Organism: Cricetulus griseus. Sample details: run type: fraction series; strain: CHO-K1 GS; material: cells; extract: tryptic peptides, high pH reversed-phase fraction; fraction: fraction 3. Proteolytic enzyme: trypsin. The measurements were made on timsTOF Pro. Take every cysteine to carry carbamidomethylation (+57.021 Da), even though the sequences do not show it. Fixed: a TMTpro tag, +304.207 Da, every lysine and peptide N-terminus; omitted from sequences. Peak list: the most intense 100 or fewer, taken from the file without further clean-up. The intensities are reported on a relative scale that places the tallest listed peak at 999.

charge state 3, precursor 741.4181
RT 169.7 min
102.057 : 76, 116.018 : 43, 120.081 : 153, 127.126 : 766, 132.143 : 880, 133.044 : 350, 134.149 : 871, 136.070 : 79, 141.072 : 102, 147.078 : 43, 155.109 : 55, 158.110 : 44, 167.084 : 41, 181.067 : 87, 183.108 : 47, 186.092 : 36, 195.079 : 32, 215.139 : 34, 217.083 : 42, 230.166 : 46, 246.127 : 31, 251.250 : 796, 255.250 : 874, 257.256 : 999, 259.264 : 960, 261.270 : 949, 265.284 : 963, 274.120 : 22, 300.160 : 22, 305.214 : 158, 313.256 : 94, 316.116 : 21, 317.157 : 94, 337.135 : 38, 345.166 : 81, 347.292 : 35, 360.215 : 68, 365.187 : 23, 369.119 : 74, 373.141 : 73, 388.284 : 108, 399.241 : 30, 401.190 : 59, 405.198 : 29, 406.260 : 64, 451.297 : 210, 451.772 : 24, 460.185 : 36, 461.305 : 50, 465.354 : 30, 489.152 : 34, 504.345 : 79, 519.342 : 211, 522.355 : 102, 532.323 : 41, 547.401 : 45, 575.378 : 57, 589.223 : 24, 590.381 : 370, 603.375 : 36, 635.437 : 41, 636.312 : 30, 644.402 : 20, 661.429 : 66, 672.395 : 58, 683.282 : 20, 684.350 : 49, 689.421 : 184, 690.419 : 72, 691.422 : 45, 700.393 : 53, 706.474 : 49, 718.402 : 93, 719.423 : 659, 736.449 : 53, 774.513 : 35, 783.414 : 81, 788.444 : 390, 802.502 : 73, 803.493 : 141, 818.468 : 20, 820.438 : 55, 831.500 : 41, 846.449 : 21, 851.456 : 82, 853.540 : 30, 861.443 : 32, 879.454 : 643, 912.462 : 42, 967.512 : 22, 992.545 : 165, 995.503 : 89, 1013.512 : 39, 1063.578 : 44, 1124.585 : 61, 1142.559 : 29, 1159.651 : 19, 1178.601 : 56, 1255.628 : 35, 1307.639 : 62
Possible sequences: none found